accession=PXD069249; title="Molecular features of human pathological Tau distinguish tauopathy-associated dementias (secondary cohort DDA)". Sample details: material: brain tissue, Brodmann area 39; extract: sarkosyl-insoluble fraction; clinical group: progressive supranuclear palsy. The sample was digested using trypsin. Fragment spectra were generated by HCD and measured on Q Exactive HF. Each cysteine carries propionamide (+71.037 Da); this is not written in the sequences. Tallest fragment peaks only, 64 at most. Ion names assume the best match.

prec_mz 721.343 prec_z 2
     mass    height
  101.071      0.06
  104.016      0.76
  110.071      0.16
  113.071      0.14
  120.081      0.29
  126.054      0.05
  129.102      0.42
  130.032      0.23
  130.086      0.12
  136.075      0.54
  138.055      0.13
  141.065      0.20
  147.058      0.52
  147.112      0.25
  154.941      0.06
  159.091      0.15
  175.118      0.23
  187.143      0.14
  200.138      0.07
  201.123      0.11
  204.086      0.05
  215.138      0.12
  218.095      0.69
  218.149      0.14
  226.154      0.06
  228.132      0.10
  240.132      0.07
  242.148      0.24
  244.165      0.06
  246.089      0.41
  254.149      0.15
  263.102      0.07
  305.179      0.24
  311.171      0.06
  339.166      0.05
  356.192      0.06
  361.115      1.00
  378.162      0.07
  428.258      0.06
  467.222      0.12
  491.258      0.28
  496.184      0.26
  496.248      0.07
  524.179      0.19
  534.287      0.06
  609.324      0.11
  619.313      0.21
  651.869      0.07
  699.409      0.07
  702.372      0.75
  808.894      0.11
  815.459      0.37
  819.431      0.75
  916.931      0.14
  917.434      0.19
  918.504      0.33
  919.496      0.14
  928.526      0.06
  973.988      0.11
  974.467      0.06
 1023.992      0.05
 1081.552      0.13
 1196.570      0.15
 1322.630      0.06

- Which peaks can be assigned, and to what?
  [(147.11, "y1 +K"), (218.15, "y2 +A"), (305.18, "y3 +S"), (491.26, "y4 +W"), (619.31, "y6 +GA"), (819.43, "y8 +VT"), (918.50, "y9 +V"), (1081.55, "y10 +Y"), (246.09, "b2 +CA"), (361.12, "b3 +D"), (524.18, "b4 +Y"), (129.10, "y1-H2O"), (130.09, "y1-NH3"), (200.14, "y2-H2O"), (201.12, "y2-NH3"), (147.06, "a1"), (218.10, "a2"), (496.18, "a4"), (378.16, "DYV internal"), (136.08, "imm. Y"), (159.09, "imm. W")]

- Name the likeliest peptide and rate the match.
  CADYVVTGAWSAK
Est. probability: 99%
Not ruled out: none close

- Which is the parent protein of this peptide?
  Phosphoserine aminotransferase (PSAT1, Q9Y617), residues 98 to 110.